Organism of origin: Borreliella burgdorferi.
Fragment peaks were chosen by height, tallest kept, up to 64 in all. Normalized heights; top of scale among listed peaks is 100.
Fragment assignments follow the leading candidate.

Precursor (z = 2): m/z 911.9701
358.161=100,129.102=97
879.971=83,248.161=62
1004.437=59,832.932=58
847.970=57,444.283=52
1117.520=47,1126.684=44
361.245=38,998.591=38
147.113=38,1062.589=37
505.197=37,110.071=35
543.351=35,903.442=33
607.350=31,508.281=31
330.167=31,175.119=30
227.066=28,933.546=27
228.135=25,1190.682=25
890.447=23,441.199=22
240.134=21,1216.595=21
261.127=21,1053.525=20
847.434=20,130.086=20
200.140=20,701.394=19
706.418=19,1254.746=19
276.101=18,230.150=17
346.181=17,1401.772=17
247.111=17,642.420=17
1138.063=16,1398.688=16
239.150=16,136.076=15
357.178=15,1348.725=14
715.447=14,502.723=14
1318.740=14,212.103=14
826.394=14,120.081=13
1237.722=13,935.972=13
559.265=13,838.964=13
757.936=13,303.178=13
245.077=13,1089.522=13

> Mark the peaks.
[(129.102, "y1-H2O"), (130.086, "y1-NH3"), (147.113, "y1"), (200.140, "internal-NI-CO"), (227.066, "b2-H2O"), (228.135, "internal-NI"), (230.150, "y2-H2O"), (245.077, "b2"), (247.111, "internal-VM[Oxidation]"), (248.161, "y2"), (261.127, "internal-LM[Oxidation]"), (276.101, "internal-M[Oxidation]Q"), (330.167, "a3"), (346.181, "internal-VVM[Oxidation]"), (357.178, "internal-ENI"), (358.161, "b3"), (361.245, "y3"), (441.199, "b4-CH4SO"), (444.283, "y4-CH4SO"), (502.723, "b8^2"), (505.197, "b4"), (508.281, "y4"), (543.351, "y5-CH4SO"), (559.265, "b9^2"), (607.350, "y5"), (642.420, "y6-CH4SO"), (706.418, "y6"), (826.394, "b7-CH4SO"), (879.971, "precursor-CH4SO^2"), (933.546, "y8"), (998.591, "y9-CH4SO"), (1004.437, "b8"), (1053.525, "b9-CH4SO"), (1062.589, "y9"), (1089.522, "a9"), (1117.520, "b9"), (1126.684, "y10-CH4SO"), (1190.682, "y10"), (1216.595, "b10"), (1254.746, "y11-CH4SO"), (1318.740, "y11"), (1398.688, "b12-CH4SO"), (1401.772, "y12-CH4SO")]

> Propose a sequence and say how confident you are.
[Acetyl]-SDLM[Oxidation]QKENIVVM[Oxidation]LTK
How sure: 0.99

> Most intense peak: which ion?
Ion b3 is the peak at m/z 358.161: the first 3 residues (SDL), charge 1+.